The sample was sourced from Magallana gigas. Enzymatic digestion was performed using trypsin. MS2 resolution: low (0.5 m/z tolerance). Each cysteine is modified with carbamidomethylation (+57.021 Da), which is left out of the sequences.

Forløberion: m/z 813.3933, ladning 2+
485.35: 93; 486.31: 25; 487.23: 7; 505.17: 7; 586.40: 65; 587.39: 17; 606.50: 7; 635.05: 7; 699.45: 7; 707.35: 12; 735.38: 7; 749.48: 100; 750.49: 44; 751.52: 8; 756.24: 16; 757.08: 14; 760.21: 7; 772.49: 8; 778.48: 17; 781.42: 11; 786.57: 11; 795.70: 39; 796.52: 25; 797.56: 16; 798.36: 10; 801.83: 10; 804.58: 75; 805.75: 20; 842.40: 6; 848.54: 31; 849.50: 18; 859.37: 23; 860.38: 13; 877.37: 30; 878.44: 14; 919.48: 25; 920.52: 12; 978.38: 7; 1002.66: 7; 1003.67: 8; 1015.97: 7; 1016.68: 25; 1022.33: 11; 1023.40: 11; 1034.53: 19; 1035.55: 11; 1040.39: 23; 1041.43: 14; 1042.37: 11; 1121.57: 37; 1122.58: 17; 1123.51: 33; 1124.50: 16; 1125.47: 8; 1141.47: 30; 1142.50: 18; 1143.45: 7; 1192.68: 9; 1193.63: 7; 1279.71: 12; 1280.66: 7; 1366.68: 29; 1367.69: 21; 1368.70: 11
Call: MQSSASDAVYTPLQK (99%)
PTMs: none | Elemental formula: C69H112N18O25S | Calculated monoisotopic mass: 1624.7767 Da | Precursor mass error: -2.8 ppm
Interpreted peaks: [(485.35, "y4"), (586.40, "y5"), (749.48, "y6"), (848.54, "y7"), (919.48, "y8"), (1034.53, "y9"), (1121.57, "y10"), (1192.68, "y11"), (1279.71, "y12"), (1366.68, "y13"), (505.17, "b5"), (707.35, "b7"), (877.37, "b9"), (1040.39, "b10"), (1141.47, "b11"), (760.21, "b8-H2O"), (859.37, "b9-H2O"), (1022.33, "b10-H2O"), (1123.51, "b11-H2O"), (804.58, "parent-H2O^2+"), (486.31, "y4 M+1"), (587.39, "y5 M+1"), (750.49, "y6 M+1"), (849.50, "y7 M+1"), (878.44, "b9 M+1"), (920.52, "y8 M+1"), (1035.55, "y9 M+1"), (1041.43, "b10 M+1"), (1122.58, "y10 M+1"), (1142.50, "b11 M+1"), (1193.63, "y11 M+1"), (1280.66, "y12 M+1"), (1367.69, "y13 M+1")]